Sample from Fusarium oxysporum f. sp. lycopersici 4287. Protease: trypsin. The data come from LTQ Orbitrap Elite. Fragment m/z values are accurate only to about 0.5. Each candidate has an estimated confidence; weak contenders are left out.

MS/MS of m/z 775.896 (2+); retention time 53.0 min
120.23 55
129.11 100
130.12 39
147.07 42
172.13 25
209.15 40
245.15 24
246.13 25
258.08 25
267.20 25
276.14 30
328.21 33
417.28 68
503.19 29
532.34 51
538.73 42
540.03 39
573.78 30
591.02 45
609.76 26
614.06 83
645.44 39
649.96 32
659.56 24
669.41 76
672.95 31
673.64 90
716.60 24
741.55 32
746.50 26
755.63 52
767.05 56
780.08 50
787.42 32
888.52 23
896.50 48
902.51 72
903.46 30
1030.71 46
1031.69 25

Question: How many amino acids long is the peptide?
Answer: Residues: 14.

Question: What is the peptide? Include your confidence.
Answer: EPFFKDAAIDGNVK (confidence 0.99)

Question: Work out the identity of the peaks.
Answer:
147.07	y1 +K
246.13	y2 +V
417.28	y4 +GN
532.34	y5 +D
645.44	y6 +I
716.60	y7 +A
787.42	y8 +A
902.51	y9 +D
1030.71	y10 +K
129.11	y1-H2O
209.15	b2-H2O
503.19	b4-H2O
746.50	b6-H2O
888.52	b8-H2O
767.05	precursor-H2O^2+
120.23	imm F
903.46	y9 isotope
1031.69	y10 isotope

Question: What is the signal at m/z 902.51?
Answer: The peak at m/z 902.51 comes from y9, that is, the last 9 residues (DAAIDGNVK), charge 1+.

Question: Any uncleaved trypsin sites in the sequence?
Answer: Missed sites: 1, after K5.